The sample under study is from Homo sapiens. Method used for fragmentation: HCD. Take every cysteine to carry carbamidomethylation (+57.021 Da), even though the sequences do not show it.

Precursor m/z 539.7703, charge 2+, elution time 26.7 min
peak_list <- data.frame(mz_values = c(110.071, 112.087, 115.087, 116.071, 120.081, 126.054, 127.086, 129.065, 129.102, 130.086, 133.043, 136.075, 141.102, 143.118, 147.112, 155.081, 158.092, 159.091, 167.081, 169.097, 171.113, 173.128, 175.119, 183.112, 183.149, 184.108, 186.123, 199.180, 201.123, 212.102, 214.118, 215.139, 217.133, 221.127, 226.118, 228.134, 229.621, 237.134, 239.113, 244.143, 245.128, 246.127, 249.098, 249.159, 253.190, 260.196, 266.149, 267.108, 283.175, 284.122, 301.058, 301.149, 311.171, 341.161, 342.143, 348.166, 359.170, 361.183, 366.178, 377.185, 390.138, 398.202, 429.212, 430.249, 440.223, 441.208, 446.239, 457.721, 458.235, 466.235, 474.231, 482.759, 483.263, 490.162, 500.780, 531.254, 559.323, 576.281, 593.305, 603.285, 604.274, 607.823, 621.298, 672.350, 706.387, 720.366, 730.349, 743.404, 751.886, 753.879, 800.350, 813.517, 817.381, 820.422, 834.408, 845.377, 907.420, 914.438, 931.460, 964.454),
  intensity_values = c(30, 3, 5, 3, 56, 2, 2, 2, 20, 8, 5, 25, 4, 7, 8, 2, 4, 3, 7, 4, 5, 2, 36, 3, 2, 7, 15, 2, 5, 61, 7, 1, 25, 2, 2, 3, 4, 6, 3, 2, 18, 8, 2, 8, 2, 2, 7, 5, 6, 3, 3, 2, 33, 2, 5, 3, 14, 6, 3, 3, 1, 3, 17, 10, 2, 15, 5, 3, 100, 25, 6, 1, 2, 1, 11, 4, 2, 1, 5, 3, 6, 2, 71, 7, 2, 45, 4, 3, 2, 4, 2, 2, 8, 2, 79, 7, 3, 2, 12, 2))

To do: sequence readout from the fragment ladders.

The 2+ precursor ion, m/z 539.7703, has neutral mass 1077.526 Da.

y series (read from the C-terminus; start 19.018, water plus a proton):
y1 175.119: +156.101 = R
y 361.183: +186.064 = a mass that would fit W, or A + D, or E + G
y 720.366: +359.183 = an unassigned stretch
y 834.408: +114.042 = N
y 931.460: +97.052 = P
What remains between the final y ion and the whole peptide (MH+)? 147.07 = F

b ions, from the N-terminus, starting at a proton (1.007):
b2 245.128: +244.121 = a mass that would fit F + P, or L/I + M
b3 359.170: +114.042 = N
b4 458.235: +99.065 = V
b5 621.298: +163.063 = Y

Between the cleavages of b 621.298 and y 361.183, by the precursor mass: 97.06 = P

The steps fix FPNVYP<gap 186.064>R, where a mass stands for residues that they leave open.

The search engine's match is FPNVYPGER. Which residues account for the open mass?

GE accounts for the 186.064 gap (calc. 186.064).
Peptide mass: 1077.524 Da (calculated).

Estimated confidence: 99%
Annotated peaks: 112.087 is imm(R-NH3) | 120.081 is imm(F) | 127.086 is PG-CO internal | 136.075 is imm(Y) | 155.081 is PG internal | 158.092 is y1-NH3 | 175.119 is y1 | 184.108 is PN-CO internal | 186.123 is NV-CO internal | 212.102 is PN internal | 214.118 is NV internal | 217.133 is a2 | 229.621 is y4++ | 245.128 is b2 | 284.122 is PGE internal | 311.171 is PNV internal | 341.161 is b3-H2O | 342.143 is b3-NH3 | 359.170 is b3 | 361.183 is y3 | 440.223 is b4-H2O | 441.208 is b4-NH3 | 457.721 is y8-NH3++ | 458.235 is b4 | 466.235 is y8++ | 474.231 is PNVY internal | 531.254 is precursor-NH3++ | 593.305 is a5 | 603.285 is b5-H2O | 604.274 is b5-NH3 | 621.298 is b5 | 720.366 is y6 | 817.381 is y7-NH3 | 834.408 is y7 | 914.438 is y8-NH3 | 931.460 is y8